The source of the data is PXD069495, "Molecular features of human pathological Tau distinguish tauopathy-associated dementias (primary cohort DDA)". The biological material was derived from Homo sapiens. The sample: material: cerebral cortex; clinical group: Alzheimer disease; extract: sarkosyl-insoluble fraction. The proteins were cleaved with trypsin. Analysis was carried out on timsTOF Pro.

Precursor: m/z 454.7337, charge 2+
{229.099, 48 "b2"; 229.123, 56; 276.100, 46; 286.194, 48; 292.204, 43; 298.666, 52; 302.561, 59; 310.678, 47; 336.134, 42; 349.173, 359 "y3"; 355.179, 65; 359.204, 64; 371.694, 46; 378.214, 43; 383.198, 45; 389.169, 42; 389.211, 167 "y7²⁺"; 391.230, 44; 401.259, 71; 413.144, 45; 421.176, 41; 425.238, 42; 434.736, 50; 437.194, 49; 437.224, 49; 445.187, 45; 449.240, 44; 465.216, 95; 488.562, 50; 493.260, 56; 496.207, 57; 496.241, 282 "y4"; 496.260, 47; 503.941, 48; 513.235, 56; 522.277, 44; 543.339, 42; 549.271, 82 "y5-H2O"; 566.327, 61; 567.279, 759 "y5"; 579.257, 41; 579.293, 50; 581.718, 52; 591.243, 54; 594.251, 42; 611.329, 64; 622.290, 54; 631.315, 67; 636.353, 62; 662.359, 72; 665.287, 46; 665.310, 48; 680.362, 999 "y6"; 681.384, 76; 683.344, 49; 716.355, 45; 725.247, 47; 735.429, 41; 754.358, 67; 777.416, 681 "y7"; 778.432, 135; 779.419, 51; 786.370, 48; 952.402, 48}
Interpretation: MPLAFSDK (secure)
Modified residues: none
Formula: C41H65N9O12S